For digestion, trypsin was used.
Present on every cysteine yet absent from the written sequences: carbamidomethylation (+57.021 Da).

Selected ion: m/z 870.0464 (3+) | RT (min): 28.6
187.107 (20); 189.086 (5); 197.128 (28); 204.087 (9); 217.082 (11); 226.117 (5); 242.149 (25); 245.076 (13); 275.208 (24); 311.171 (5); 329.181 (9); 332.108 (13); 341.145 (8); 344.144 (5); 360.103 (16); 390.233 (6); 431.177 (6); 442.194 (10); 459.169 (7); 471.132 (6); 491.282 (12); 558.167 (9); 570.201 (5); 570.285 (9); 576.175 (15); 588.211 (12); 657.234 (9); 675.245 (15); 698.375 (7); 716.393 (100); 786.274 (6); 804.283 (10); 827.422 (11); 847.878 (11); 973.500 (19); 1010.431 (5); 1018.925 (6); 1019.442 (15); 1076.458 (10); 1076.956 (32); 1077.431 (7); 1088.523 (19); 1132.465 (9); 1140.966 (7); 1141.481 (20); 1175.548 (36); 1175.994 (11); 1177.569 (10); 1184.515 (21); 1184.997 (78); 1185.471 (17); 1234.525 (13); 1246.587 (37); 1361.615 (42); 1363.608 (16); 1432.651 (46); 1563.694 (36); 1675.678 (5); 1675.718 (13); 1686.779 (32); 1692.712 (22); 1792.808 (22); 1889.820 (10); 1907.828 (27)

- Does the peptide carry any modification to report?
  No, nothing to report.

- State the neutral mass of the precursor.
  Taking the proton mass 1.00728 off the m/z and then multiplying by 3 gives 2607.117 Da.

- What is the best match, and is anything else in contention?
  - AAVSEDEDVEMADASDEQPQTDKK, probability 99%

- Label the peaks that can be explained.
  y3-NH3++: 187.107
int(SE-CO): 189.086
int(SE): 217.082
int(QP): 226.117
b3: 242.149
int(ED): 245.076
y2: 275.208
b4-H2O: 311.171
b4: 329.181
int(SED): 332.108
int(EDV): 344.144
int(DED): 360.103
y3: 390.233
int(VSED): 431.177
int(PQTD): 442.194
int(DEDV): 459.169
y4: 491.282
int(PQTDK): 570.285
y6-H2O: 698.375
y6: 716.393
y7-NH3: 827.422
y8: 973.500
y9: 1088.523
y10: 1175.548
y11: 1246.587
y12: 1361.615
y13: 1432.651
y14: 1563.694
y15-NH3: 1675.718
y17-NH3: 1889.820

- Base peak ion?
  The peak at m/z 716.393 is the ion y6, which here means the last 6 residues (PQTDKK), charge 1+.